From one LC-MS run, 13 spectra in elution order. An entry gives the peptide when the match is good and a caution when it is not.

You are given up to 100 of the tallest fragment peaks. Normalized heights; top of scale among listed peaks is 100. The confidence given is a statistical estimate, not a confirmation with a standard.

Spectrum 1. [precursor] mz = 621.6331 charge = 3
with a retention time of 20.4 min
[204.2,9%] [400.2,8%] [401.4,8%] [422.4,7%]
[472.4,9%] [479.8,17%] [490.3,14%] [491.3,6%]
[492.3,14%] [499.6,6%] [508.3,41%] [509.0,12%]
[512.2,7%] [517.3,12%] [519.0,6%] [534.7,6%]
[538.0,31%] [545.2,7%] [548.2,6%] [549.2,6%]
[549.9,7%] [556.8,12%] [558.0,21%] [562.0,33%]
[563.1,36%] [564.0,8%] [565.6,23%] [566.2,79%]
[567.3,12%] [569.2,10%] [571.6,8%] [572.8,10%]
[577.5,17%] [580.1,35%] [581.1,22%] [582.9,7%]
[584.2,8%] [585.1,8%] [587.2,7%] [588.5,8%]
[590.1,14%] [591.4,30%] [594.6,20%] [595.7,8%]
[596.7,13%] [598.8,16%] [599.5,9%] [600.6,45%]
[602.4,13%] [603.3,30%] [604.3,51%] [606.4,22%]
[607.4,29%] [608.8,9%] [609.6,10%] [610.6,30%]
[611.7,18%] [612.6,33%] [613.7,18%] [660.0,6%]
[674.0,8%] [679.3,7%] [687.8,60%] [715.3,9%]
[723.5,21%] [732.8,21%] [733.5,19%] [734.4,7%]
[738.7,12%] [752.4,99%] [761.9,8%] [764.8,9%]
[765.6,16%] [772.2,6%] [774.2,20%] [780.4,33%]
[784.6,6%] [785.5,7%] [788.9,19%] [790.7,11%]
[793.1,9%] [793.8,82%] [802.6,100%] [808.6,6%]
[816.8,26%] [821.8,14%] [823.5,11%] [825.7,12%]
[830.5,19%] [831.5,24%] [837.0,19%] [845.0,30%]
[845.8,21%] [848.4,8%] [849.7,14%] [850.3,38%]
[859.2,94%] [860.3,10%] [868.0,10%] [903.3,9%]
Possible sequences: unknown

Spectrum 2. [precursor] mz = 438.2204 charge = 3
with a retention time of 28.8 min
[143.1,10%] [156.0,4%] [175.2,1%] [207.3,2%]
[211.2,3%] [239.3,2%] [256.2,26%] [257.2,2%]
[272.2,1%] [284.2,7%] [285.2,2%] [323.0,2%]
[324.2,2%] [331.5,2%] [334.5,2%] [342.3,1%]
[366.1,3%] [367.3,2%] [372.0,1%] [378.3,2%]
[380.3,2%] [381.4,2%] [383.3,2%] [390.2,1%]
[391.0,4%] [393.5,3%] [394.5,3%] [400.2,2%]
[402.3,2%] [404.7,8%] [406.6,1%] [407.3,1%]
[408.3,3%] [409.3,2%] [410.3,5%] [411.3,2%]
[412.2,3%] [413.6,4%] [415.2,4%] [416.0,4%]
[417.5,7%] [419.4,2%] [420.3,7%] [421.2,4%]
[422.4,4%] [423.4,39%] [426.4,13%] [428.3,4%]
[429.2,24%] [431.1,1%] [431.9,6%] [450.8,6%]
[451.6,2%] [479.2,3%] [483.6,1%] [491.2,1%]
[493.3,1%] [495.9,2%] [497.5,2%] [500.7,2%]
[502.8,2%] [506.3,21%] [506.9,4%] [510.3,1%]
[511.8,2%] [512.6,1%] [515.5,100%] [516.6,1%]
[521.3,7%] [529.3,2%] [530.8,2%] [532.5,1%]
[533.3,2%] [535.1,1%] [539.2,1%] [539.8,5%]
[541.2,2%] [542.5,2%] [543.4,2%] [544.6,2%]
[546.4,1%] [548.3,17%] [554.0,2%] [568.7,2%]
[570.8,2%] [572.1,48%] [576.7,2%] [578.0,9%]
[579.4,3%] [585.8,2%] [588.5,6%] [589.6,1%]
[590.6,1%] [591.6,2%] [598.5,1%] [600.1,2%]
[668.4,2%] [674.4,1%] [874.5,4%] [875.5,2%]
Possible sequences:
1. (+57.02)-LLEAC(+57.02)TFHKH - leaning, 70%
Peaks accounted for:
| m/z | ion |
|---|---|
| 156.0 | y1 |
| 450.8 | y7^2+ |
| 572.1 | y9^2+ |
| 579.4 | b9^2+ |
| 256.2 | a2 |
| 143.1 | a1 or y2^2+ |
| 506.3 | b8-18^2+ or y8-18^2+ |
| 515.5 | y8^2+ or b8^2+ |

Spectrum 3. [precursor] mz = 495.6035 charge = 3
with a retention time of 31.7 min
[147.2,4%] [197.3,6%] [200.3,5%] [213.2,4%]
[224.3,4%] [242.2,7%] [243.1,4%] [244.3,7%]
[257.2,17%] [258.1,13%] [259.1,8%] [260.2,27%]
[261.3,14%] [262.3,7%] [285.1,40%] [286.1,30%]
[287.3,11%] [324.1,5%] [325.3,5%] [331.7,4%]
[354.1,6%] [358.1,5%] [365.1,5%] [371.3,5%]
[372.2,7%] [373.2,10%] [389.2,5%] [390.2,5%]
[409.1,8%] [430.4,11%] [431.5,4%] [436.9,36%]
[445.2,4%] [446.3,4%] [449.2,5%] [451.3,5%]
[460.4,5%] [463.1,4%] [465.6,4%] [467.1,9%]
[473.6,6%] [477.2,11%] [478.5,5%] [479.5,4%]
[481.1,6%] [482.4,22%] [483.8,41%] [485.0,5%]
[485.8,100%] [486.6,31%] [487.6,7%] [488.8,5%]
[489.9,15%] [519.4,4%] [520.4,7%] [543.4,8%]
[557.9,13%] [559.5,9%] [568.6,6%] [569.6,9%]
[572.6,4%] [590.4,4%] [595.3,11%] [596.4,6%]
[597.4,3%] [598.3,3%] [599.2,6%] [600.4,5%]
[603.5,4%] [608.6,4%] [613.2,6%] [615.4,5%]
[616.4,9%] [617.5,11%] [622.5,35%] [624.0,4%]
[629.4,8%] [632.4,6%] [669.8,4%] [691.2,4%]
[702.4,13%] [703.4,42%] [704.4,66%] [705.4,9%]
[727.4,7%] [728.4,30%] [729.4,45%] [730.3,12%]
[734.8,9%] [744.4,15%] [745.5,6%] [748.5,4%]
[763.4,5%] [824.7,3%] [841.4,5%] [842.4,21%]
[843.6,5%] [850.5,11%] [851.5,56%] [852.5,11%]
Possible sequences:
1. QIEELKGQEVSPK - tentative, 60%
Peaks accounted for:
| m/z | ion |
|---|---|
| 147.2 | y1 |
| 244.3 | y2 |
| 430.4 | y4 |
| 559.5 | y5 |
| 744.4 | y7 |
| 373.2 | y7^2+ |
| 436.9 | y8^2+ |
| 557.9 | y10^2+ |
| 622.5 | y11^2+ |
| 242.2 | b2 |
| 595.3 | b5-18 |
| 489.9 | prec-18^3+ |
| 431.5 | y4 13C |
| 596.4 | b5-18 13C |
| 745.5 | y7 13C |

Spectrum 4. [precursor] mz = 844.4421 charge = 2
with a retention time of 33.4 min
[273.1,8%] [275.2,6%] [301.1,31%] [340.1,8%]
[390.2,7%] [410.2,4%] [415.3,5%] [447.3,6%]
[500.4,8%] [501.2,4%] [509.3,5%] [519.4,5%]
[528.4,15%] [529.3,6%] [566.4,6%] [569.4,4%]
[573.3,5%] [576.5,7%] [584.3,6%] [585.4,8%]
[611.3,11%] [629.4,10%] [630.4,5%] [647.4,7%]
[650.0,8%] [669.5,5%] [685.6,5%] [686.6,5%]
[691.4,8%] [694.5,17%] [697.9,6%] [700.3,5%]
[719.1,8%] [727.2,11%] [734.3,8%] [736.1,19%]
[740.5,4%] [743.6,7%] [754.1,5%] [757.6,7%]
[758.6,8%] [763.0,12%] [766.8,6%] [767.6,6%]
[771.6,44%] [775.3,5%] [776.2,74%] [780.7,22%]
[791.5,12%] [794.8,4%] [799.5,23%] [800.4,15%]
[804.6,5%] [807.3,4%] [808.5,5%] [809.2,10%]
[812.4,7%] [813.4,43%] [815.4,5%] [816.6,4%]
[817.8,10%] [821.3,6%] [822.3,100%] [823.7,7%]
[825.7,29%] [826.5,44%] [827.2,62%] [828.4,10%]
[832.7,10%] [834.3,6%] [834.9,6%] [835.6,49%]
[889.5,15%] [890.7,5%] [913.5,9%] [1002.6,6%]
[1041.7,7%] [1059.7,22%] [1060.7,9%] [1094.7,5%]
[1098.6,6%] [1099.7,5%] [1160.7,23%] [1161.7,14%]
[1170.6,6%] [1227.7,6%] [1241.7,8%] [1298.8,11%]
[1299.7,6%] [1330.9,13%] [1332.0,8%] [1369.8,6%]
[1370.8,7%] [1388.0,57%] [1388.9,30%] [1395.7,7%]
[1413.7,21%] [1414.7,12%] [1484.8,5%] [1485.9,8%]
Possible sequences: unassigned

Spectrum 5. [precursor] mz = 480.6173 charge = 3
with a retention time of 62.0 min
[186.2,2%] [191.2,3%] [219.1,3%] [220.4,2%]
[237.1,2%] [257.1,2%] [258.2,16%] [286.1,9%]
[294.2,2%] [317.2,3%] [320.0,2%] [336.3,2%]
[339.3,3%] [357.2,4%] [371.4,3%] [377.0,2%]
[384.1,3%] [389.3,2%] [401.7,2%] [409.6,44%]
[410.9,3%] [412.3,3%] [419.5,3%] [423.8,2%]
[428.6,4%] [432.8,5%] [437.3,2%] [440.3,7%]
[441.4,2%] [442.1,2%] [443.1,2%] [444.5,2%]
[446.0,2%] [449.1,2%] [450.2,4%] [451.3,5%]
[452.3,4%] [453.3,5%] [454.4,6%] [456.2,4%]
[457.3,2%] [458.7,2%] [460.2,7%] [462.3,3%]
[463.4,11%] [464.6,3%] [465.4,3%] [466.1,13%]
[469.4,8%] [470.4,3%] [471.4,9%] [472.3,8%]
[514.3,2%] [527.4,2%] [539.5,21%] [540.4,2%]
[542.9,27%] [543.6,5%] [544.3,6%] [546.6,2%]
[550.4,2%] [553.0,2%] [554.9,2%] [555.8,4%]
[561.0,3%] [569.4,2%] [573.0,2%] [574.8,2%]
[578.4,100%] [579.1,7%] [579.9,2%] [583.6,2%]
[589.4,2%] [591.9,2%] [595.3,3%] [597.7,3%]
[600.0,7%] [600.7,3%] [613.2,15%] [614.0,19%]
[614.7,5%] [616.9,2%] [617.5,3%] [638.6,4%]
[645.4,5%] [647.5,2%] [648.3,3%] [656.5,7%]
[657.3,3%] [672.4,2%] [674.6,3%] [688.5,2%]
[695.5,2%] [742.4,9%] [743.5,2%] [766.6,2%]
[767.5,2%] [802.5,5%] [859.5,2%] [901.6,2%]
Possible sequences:
1. KLDLFANVVH(+57.02)VK - doubtful, 35%
Peaks accounted for:
| m/z | ion |
|---|---|
| 440.3 | y3 |
| 539.5 | y4 |
| 357.2 | b3 |
| 617.5 | b5 |
| 688.5 | b6 |
| 802.5 | b7 |
| 441.4 | y3 13C |
| 540.4 | y4 13C |

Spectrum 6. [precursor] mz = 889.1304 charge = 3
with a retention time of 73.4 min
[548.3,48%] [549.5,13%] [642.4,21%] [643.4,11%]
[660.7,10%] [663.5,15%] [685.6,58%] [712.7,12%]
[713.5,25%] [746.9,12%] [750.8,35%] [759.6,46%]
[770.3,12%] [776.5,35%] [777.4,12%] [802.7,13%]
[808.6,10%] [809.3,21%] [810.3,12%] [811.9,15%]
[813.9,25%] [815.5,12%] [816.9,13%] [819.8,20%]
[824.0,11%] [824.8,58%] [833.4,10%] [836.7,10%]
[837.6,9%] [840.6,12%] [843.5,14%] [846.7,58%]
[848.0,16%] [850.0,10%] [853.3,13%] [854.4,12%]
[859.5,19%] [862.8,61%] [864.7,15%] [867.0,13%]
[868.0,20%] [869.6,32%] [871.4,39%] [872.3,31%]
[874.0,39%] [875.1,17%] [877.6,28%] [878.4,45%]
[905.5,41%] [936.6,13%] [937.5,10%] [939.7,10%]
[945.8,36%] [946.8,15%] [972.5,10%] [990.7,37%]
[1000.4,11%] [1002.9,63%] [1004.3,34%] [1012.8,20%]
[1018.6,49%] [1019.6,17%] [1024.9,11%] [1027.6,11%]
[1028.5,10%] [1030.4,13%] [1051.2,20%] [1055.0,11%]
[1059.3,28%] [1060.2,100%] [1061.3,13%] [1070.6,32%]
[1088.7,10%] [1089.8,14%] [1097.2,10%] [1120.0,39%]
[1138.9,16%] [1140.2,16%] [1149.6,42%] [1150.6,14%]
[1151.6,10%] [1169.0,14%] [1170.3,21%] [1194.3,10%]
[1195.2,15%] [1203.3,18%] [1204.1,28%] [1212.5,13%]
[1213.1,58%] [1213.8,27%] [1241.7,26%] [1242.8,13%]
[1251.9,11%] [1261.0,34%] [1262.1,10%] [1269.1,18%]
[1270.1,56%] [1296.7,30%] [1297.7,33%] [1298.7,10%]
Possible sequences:
1. QQEAGFALQPGLPEKQAQLKIY(+79.97)K - doubtful, 25%
Peaks accounted for:
| m/z | ion |
|---|---|
| 713.5 | y11^2+ |
| 1002.9 | y17^2+ |
| 1269.1 | y22^2+ |
| 1070.6 | b10 |
| 1138.9 | b21^2+ |
| 759.6 | b21^3+ |
| 846.7 | y22^3+ or y14^2+ |

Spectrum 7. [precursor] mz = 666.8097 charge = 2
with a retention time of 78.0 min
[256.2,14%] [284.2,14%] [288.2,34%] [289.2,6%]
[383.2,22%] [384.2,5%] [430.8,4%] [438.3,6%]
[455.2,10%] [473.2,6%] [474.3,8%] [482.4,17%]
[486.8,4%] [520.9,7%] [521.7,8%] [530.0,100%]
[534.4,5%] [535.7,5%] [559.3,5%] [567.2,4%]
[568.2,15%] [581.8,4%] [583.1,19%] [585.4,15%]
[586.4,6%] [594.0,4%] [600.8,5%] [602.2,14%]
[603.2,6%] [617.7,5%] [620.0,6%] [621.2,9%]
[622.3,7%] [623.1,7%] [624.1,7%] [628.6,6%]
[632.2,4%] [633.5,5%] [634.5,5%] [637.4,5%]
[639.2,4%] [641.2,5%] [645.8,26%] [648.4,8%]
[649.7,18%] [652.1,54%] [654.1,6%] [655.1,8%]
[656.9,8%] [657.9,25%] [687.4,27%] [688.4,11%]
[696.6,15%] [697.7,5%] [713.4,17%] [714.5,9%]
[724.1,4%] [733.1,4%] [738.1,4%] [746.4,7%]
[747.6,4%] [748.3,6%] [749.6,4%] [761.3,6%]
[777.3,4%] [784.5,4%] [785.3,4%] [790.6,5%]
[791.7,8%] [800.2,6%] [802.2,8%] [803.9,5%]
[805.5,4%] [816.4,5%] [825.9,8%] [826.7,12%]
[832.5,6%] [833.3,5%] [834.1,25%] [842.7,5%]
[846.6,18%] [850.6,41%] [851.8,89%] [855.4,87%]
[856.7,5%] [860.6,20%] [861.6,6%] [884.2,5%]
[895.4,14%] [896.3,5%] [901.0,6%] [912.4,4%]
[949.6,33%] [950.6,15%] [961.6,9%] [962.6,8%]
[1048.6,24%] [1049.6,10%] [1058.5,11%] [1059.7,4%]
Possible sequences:
1. C(+39.99)MPTFQFYKK - leaning, 70%
Peaks accounted for:
| m/z | ion |
|---|---|
| 438.3 | y3 |
| 585.4 | y4 |
| 713.4 | y5 |
| 860.6 | y6 |
| 961.6 | y7 |
| 530.0 | y8^2+ |
| 473.2 | b4 |
| 748.3 | b6 |
| 895.4 | b7 |
| 455.2 | b4-18 |
| 602.2 | b5-18 |
| 1058.5 | y8 or b8 |
| 657.9 | prec-18^2+ |
| 586.4 | y4 13C |
| 603.2 | b5-18 13C |
| 714.5 | y5 13C |
| 861.6 | y6 13C |
| 896.3 | b7 13C |

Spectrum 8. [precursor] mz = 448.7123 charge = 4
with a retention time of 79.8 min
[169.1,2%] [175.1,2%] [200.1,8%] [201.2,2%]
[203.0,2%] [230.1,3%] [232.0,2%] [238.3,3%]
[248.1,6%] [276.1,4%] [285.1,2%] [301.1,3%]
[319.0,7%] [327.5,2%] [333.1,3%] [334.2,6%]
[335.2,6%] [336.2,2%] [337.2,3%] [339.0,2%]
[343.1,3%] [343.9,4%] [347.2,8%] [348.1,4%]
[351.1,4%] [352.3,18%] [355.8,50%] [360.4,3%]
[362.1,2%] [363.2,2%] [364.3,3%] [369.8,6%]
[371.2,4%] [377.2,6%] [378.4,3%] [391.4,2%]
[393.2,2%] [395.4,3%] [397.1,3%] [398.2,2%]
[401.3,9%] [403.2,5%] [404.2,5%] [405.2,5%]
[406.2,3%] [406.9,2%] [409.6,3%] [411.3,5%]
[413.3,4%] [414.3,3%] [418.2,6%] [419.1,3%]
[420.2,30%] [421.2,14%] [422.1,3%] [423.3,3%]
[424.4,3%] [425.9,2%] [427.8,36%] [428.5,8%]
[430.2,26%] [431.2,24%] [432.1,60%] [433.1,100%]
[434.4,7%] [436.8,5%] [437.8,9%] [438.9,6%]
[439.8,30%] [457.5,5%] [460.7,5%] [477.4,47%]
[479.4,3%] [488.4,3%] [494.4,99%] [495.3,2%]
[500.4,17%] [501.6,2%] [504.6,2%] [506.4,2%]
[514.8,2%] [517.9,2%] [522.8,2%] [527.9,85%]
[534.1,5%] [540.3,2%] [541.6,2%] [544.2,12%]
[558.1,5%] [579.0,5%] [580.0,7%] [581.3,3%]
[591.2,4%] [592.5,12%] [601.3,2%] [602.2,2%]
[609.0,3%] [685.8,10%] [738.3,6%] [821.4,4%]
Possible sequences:
1. (+57.02)-SMEWFTVIEHYHR - tentative, 60%
2. SM(+57.02)EWFTVIEHYHR - doubtful, 10%
Peaks accounted for for the first candidate:
| m/z | ion |
|---|---|
| 175.1 | y1 |
| 427.8 | y6^2+ |
| 477.4 | y7^2+ |
| 527.9 | y8^2+ |
| 352.3 | y8^3+ |
| 401.3 | y9^3+ |
| 276.1 | b2 |
| 591.2 | b4 |
| 738.3 | b5 |
| 420.2 | b6^2+ |
| 592.5 | y9-18^2+ |
| 685.8 | y10-18^2+ or y10-17^2+ |

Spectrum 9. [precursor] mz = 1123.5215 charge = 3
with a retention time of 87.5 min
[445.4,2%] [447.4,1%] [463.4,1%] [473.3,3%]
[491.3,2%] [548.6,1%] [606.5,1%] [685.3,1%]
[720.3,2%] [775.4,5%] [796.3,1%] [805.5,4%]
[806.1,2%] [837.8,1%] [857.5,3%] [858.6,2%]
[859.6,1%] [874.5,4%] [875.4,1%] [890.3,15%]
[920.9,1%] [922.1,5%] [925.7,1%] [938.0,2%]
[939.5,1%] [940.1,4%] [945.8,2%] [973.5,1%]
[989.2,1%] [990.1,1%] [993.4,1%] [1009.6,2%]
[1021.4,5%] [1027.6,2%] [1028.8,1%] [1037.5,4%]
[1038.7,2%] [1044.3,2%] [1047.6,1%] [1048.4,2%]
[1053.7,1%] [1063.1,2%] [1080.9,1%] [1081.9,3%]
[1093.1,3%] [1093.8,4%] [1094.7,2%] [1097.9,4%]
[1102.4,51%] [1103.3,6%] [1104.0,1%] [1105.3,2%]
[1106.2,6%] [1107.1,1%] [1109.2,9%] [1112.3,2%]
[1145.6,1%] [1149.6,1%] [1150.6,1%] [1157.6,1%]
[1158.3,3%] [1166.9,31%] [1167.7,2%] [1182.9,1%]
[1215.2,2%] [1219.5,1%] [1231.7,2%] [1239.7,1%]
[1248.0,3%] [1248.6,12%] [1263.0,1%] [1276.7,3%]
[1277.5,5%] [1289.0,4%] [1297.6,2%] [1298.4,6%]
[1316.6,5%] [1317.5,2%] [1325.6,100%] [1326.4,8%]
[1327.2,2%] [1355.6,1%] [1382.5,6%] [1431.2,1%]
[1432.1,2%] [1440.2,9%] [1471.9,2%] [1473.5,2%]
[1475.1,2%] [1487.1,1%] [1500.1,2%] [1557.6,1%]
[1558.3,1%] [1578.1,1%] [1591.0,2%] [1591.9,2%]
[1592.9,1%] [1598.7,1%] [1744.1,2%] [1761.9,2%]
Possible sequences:
1. C(+39.99)FSIDNPGYEPEVVAVHPGGDTVAVGGTDGNVR - leaning, 70%
Peaks accounted for:
| m/z | ion |
|---|---|
| 445.4 | y4 |
| 775.4 | y8 |
| 1471.9 | y16 |
| 890.3 | y19^2+ |
| 1102.4 | y23^2+ |
| 1166.9 | y24^2+ |
| 1276.7 | y26^2+ |
| 1325.6 | y27^2+ |
| 1382.5 | y28^2+ |
| 922.1 | y28^3+ |
| 491.3 | b4 |
| 1037.5 | b9 |
| 1093.1 | y23-18^2+ |

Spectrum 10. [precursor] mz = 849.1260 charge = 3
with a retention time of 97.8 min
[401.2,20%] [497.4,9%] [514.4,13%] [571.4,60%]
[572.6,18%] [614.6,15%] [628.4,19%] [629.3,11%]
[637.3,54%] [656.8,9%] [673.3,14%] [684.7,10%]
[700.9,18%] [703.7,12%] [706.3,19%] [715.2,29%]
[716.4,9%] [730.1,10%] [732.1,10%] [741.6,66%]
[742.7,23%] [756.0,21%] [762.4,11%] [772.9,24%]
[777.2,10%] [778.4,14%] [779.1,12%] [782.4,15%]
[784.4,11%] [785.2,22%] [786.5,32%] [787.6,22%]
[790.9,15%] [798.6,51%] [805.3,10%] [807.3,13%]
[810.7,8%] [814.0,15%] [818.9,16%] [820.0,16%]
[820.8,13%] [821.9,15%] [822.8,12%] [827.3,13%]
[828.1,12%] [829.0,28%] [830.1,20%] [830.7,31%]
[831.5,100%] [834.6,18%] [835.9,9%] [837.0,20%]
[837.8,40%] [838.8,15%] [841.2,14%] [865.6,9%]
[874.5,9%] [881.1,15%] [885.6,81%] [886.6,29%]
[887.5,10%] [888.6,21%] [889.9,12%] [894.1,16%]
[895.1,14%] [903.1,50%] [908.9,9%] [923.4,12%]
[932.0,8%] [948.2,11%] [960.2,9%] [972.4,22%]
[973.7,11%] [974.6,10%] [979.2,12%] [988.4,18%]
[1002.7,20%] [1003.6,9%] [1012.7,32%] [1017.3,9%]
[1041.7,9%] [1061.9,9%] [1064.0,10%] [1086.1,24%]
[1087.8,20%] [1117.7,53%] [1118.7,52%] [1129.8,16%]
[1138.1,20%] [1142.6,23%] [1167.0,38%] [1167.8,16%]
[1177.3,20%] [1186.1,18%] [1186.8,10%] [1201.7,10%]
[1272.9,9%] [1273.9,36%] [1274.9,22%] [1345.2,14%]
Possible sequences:
1. TGVKDLTAVSN(+0.98)NAGVDNFGLGLLLR - tentative, 60%
2. TGVKDLTAVSNN(+0.98)AGVDNFGLGLLLR - doubtful, 30%
Species: Mus musculus
Peaks accounted for for the first candidate:
| m/z | ion |
|---|---|
| 401.2 | y3 |
| 514.4 | y4 |
| 571.4 | y5 |
| 741.6 | y7 |
| 888.6 | y8 |
| 1002.7 | y9 |
| 1117.7 | y10 |
| 1273.9 | y12 |
| 730.1 | y14^2+ |
| 830.7 | y16^2+ |
| 786.5 | b8 |
| 885.6 | b9 |
| 1201.7 | b12 |
| 903.1 | b18^2+ |
| 1129.8 | b23^2+ |
| 497.4 | y4-17 |
| 637.3 | y12^2+ or b13^2+ |
| 572.6 | y5 13C |
| 742.7 | y7 13C |
| 886.6 | b9 13C |
| 1003.6 | y9 13C |
| 1274.9 | y12 13C |

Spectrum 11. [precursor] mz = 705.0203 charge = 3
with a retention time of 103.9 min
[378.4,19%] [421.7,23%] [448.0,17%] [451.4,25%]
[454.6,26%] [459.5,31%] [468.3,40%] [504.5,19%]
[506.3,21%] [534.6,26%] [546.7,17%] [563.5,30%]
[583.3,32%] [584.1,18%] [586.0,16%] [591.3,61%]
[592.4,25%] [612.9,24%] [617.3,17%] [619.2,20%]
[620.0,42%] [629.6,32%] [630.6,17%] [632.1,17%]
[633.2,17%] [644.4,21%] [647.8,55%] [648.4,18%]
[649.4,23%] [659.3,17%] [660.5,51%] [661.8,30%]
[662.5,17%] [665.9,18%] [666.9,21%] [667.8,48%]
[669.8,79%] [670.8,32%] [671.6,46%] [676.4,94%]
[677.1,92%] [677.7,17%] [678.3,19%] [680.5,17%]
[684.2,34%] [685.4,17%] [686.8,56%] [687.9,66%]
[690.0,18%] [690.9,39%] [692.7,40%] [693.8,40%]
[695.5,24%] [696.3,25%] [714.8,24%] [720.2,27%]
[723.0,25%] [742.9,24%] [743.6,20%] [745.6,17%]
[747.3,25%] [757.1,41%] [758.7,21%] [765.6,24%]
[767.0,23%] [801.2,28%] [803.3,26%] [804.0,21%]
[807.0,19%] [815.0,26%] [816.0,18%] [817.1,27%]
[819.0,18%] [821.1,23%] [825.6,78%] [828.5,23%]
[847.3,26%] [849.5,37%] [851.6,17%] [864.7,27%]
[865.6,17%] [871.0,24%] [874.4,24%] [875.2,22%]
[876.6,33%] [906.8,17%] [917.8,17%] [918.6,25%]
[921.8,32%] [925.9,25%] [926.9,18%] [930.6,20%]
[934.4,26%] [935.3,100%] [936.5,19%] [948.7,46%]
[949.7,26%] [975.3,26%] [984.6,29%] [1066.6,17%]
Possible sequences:
1. YM(+15.99)NSGPVVAMVW(+3.99)EGLNVVK - doubtful, 30%
2. YMNSGP(+15.99)VVAMVW(+3.99)EGLNVVK - doubtful, 10%
Peaks accounted for for the first candidate:
| m/z | ion |
|---|---|
| 459.5 | y4 |
| 629.6 | y6 |
| 758.7 | y7 |
| 948.7 | y8 |
| 765.6 | b7 |
| 864.7 | b8 |
| 468.3 | b9^2+ |
| 1066.6 | b10 |
| 583.3 | b11^2+ |
| 742.9 | b13^2+ |
| 648.4 | b6-18 |
| 630.6 | y6 13C |
| 865.6 | b8 13C |
| 949.7 | y8 13C |

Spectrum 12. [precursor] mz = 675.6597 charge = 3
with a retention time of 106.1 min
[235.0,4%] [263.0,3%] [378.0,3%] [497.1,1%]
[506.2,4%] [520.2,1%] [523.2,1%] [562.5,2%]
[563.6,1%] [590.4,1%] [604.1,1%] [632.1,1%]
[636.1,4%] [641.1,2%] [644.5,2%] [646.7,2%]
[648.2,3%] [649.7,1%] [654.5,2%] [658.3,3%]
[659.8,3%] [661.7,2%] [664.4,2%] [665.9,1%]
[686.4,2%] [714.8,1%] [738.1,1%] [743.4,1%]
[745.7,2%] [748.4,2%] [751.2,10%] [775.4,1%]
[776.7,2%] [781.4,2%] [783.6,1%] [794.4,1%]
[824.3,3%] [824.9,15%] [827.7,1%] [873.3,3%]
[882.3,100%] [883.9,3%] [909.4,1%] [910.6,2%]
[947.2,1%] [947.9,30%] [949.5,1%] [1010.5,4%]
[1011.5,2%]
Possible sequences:
1. MMDFETFLPMLQH(+57.02)ISK - doubtful, 35%
2. MMDFETFLPM(+57.02)LQHISK - doubtful, 35%
Peaks accounted for for the first candidate:
| m/z | ion |
|---|---|
| 1010.5 | y8 |
| 506.2 | y8^2+ |
| 686.4 | y11^2+ |
| 751.2 | y12^2+ |
| 824.3 | y13^2+ |
| 882.3 | y14^2+ |
| 947.9 | y15^2+ |
| 263.0 | b2 |
| 378.0 | b3 |
| 235.0 | a2 |
| 1011.5 | y8 13C |

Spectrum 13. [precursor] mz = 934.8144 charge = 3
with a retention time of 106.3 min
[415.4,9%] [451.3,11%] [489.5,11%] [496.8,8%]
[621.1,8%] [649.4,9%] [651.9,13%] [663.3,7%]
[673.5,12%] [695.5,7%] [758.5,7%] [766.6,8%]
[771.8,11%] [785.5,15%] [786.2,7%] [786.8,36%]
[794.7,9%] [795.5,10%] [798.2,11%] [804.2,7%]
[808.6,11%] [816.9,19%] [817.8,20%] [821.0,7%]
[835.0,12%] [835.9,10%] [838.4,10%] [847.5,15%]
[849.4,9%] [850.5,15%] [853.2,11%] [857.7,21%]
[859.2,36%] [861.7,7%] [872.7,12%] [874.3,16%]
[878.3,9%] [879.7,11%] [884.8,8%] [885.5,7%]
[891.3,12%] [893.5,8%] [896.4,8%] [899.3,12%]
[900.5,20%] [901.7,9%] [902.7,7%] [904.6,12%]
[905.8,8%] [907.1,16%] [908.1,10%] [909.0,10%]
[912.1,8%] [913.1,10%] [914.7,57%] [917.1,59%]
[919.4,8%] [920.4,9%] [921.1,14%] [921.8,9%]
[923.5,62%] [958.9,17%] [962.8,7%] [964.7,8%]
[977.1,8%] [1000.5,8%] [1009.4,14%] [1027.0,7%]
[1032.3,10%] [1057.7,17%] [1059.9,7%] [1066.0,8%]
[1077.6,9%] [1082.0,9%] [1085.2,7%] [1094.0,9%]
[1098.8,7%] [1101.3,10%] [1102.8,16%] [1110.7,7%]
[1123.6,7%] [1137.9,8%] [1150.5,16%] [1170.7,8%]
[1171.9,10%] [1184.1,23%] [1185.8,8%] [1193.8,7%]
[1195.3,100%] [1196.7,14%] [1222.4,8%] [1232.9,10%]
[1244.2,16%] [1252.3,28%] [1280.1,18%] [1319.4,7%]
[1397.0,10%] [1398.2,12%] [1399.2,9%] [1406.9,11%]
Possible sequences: not identified

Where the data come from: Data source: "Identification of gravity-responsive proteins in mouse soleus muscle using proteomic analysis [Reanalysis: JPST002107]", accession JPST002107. This one is from Mus musculus. The sample: strain: C57BL/6J; material: soleus muscle; treatment: hypergravity. Digest: trypsin. Tandem mass spectra were obtained on LTQ Orbitrap Elite. Fragment m/z values are accurate only to about 0.5.